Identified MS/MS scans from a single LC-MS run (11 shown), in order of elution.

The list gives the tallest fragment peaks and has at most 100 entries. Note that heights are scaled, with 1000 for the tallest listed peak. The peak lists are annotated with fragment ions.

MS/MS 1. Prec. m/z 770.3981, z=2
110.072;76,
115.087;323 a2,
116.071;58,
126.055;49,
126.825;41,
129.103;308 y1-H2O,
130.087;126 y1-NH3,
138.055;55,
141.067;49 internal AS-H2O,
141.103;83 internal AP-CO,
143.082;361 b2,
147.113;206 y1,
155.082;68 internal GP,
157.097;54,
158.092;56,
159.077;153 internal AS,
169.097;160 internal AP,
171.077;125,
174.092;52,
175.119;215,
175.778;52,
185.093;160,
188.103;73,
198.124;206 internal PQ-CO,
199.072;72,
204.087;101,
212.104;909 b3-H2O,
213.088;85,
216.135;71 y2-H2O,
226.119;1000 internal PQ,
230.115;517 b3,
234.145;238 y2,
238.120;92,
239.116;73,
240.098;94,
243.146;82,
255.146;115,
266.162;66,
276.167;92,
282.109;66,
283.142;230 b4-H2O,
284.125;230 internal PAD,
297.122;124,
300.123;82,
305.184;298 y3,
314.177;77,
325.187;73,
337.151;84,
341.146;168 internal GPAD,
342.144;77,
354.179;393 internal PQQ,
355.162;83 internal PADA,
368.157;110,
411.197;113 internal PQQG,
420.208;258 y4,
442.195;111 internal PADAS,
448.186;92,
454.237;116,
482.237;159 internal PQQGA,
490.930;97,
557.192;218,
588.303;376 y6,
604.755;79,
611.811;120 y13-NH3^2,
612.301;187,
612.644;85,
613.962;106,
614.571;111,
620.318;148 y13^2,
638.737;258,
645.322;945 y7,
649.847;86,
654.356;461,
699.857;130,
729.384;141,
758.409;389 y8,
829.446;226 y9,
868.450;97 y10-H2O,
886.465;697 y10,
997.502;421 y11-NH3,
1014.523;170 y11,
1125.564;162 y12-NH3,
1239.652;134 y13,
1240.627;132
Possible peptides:
1. AASAPQQGALGPADASK | 0.99

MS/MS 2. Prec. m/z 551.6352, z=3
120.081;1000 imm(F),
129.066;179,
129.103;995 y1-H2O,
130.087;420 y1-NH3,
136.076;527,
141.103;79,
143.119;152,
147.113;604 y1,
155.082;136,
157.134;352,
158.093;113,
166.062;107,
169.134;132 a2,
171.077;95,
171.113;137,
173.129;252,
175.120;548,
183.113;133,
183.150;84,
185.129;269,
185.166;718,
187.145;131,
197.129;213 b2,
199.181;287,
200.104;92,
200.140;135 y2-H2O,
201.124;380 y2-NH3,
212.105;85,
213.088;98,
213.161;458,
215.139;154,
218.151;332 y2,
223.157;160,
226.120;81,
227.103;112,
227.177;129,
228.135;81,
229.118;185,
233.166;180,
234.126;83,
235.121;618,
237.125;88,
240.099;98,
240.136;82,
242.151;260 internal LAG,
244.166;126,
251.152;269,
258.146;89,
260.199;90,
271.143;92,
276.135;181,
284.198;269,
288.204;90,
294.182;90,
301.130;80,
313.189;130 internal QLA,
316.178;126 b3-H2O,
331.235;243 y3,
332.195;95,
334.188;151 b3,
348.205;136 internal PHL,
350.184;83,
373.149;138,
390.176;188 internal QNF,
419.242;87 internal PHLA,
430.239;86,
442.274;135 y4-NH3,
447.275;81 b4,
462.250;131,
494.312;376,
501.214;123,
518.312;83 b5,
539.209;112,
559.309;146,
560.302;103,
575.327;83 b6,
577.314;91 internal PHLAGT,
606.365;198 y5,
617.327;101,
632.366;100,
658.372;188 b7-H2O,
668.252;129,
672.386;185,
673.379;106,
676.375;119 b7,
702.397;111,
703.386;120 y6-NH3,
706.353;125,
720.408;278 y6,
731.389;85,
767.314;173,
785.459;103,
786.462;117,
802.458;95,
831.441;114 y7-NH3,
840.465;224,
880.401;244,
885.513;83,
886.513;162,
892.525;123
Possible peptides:
1. VPHLAGTEQNFQLAK | 0.99

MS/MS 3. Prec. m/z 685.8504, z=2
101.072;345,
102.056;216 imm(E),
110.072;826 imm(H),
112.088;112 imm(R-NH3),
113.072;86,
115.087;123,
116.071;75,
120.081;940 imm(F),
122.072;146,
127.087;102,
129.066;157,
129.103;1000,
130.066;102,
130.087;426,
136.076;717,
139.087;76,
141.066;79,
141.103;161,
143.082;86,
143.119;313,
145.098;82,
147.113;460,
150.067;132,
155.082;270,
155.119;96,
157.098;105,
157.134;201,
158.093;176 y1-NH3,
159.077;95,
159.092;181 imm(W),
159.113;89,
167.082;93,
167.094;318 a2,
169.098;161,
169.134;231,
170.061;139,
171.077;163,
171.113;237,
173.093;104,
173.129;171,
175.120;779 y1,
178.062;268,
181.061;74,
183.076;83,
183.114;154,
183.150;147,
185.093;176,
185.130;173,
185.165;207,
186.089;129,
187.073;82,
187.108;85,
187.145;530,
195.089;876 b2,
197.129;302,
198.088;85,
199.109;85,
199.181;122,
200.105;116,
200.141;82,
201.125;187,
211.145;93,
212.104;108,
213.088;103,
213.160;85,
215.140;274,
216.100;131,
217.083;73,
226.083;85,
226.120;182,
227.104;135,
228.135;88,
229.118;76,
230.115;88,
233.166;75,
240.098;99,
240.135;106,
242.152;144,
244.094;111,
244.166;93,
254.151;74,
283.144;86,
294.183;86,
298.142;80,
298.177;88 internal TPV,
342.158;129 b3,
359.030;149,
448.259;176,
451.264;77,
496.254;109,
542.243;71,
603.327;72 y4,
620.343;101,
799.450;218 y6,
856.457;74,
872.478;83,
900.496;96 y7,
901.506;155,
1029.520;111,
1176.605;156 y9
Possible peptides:
1. GHFETPVWIER | 0.99

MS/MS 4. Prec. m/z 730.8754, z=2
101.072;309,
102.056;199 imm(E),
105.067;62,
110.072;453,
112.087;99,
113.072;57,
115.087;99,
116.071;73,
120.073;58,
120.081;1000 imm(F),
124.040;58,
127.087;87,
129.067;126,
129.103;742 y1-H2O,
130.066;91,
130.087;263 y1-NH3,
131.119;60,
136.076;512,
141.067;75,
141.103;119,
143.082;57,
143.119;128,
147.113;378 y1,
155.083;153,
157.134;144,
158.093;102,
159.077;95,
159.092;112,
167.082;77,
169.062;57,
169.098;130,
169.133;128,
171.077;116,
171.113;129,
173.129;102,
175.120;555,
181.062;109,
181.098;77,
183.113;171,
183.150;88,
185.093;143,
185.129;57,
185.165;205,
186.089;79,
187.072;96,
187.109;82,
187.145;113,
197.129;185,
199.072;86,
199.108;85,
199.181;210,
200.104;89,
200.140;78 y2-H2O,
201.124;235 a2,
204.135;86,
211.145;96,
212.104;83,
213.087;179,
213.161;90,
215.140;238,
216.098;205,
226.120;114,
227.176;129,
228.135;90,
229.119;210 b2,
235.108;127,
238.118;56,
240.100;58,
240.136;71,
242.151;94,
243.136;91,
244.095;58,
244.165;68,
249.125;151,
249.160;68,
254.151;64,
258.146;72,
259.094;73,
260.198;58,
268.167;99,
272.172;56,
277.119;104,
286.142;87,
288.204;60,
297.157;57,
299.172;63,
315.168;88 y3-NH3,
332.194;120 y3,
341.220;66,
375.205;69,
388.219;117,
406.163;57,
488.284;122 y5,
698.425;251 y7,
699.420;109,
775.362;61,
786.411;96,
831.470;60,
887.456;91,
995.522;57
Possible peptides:
1. IDFEEEPLGVNAK | 0.90

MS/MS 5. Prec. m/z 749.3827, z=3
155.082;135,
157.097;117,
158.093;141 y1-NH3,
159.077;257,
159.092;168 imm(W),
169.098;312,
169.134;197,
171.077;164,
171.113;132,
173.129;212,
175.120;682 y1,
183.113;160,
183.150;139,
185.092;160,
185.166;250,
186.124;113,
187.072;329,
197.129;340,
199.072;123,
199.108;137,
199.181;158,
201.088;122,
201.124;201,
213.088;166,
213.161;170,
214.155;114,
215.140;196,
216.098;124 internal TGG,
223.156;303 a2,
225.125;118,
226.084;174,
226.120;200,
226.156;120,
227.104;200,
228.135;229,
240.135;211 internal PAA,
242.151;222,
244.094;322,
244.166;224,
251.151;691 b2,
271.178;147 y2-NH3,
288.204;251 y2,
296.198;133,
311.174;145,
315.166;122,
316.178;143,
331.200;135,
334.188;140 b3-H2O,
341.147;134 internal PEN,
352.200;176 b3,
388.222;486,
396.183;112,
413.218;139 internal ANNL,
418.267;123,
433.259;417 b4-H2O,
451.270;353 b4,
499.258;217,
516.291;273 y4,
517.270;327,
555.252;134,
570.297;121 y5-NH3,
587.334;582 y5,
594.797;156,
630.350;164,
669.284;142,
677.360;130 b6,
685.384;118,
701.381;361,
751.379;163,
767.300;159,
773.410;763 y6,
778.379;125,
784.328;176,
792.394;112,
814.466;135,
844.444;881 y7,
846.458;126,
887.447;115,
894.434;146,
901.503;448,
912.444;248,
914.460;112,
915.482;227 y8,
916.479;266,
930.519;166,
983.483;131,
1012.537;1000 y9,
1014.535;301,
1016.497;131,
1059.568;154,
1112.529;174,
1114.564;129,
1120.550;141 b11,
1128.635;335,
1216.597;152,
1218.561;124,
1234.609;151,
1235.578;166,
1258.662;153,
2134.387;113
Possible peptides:
1. HLTVPENTGGNNPAAWANNLR | 0.99

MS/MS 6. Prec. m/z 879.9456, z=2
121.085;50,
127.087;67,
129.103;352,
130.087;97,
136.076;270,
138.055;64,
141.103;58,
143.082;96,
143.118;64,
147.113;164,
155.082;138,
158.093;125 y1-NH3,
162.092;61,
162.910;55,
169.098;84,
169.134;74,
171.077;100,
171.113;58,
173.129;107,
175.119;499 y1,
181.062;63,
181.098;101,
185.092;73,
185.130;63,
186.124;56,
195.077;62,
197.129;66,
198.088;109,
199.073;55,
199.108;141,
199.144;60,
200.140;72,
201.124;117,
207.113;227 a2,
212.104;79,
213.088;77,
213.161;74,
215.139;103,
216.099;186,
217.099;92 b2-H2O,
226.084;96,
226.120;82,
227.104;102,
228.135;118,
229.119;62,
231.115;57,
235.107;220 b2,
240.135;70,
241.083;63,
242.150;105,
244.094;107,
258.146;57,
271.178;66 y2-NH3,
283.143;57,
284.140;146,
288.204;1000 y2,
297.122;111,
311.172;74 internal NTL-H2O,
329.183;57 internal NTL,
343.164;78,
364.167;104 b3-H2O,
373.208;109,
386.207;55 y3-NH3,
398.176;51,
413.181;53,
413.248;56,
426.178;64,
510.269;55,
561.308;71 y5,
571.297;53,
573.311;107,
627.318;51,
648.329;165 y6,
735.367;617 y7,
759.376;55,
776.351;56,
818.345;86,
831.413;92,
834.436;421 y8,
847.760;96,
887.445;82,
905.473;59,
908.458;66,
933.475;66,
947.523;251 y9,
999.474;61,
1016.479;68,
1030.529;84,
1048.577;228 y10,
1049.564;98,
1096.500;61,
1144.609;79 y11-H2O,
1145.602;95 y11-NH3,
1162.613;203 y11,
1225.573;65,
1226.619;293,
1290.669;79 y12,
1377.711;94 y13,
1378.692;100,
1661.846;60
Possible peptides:
1. FSFSQNTLVSSSADLR | 0.99

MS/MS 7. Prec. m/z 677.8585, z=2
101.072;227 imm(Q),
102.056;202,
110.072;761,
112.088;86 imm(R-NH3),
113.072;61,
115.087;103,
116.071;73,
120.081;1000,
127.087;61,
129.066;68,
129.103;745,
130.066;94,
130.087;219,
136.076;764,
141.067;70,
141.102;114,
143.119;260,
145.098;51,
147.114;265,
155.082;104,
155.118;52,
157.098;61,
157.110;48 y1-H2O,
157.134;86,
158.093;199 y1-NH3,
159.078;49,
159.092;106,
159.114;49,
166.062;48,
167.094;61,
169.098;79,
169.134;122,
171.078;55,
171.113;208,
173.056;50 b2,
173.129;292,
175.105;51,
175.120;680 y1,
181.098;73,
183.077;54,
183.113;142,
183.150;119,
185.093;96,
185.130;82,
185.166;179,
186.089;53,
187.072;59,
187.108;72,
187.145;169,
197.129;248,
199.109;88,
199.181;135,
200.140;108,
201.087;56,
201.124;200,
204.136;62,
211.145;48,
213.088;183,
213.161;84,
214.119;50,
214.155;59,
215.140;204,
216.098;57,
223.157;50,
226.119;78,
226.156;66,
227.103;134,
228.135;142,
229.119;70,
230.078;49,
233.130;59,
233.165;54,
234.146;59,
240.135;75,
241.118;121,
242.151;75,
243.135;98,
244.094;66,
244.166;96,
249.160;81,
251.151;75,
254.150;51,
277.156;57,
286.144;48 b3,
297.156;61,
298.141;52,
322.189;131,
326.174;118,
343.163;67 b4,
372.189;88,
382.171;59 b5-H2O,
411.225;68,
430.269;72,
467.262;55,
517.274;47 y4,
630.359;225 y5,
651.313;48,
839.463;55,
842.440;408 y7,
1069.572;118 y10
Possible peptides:
1. DGLGGLPDIVQDR | 0.90

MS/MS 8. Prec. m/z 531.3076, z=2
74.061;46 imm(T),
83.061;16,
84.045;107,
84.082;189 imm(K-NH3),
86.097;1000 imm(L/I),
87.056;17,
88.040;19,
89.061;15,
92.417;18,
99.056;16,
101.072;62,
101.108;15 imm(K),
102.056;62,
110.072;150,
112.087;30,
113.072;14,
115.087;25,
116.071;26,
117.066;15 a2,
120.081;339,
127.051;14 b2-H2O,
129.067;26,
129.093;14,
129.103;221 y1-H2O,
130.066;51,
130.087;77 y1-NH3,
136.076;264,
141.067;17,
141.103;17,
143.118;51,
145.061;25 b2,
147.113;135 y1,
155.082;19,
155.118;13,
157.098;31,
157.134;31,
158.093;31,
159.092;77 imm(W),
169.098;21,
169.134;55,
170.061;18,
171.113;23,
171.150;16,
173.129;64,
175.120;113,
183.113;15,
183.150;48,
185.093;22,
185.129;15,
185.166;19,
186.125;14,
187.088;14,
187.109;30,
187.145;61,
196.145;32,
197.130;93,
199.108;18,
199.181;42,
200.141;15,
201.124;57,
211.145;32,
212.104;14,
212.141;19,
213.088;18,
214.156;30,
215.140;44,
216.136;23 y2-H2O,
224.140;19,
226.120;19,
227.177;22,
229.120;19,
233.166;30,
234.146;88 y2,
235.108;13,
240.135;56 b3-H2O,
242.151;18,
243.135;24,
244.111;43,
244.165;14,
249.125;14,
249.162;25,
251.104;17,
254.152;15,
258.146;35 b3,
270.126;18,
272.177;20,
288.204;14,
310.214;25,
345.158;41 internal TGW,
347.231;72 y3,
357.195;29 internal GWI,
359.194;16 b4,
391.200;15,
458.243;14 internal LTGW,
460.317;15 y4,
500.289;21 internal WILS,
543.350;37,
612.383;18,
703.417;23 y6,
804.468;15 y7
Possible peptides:
1. GSLTGWILSK | 0.99

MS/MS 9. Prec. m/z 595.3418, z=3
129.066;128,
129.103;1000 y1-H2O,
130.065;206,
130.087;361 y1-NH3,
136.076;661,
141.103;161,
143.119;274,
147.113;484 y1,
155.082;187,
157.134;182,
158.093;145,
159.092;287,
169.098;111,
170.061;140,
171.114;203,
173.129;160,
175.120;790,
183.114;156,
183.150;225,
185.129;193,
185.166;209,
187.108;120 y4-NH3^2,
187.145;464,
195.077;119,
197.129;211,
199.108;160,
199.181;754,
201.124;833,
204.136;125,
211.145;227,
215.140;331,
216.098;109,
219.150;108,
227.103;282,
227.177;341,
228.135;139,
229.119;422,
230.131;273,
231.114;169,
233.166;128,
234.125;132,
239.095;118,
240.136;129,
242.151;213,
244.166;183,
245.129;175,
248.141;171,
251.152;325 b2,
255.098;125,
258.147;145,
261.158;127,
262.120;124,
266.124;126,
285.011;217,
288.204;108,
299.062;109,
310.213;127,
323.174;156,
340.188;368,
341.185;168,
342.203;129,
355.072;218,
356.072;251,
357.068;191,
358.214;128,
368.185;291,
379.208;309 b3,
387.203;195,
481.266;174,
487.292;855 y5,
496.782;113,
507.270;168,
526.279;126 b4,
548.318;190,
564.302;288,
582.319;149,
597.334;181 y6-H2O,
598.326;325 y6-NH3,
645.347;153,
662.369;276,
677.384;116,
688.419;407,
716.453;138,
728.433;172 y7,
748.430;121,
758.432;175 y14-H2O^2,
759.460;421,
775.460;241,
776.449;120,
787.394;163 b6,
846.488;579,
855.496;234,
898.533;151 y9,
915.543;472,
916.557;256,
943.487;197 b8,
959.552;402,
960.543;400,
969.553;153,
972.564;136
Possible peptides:
1. IHQFFNVGLIQPGSVK | 0.99

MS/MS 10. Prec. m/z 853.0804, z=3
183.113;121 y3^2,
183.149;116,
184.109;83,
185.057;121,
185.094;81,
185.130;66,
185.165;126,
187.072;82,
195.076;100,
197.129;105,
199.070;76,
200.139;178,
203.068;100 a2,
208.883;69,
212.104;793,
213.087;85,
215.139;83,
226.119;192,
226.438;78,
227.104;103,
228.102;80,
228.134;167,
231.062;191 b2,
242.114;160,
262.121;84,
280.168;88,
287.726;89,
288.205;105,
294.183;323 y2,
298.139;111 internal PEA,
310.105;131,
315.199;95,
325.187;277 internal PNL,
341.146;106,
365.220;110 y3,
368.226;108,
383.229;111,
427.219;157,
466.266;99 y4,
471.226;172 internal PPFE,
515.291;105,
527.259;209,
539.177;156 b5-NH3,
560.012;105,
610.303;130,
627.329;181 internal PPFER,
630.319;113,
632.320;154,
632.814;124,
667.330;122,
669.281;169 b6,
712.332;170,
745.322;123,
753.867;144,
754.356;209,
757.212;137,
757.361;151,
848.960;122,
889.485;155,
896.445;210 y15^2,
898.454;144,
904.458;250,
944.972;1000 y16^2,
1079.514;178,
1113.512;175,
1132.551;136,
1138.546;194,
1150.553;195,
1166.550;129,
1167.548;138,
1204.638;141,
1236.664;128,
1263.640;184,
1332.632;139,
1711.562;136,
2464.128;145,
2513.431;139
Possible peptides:
1. DDNPNLPPFERPEPEALC[+57.0215]TAFK | 0.90

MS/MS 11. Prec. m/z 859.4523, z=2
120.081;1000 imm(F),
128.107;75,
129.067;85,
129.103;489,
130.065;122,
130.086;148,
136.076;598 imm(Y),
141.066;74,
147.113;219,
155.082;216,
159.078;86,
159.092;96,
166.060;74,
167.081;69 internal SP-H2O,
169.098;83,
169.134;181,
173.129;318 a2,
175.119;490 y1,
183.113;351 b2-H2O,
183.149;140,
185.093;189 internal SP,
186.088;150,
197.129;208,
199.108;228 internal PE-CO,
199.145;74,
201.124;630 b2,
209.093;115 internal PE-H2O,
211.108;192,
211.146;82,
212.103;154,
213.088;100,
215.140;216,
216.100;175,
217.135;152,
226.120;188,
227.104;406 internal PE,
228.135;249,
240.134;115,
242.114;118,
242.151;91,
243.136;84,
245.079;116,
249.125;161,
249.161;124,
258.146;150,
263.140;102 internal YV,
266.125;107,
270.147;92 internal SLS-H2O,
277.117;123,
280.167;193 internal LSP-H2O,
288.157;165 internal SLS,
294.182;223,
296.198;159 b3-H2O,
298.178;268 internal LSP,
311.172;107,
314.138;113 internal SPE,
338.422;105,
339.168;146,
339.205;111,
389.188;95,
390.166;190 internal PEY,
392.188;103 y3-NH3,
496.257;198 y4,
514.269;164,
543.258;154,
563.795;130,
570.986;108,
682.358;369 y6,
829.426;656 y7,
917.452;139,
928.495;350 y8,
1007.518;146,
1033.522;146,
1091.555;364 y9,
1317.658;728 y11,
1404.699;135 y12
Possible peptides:
1. ISLSPEYVFSVSSFR | 0.99

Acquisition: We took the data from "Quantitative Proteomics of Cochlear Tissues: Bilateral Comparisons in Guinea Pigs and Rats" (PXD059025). Species listed for the study: Rattus norvegicus and Cavia porcellus. Experimental condition: run type: fraction series; material: cochlea (whole tissue); health: healthy; extract: SDS-PAGE in-gel trypsin digest; fraction: gel slice 3. Digestion of the proteins employed trypsin. Note that the data were acquired on Q Exactive with HCD fragmentation.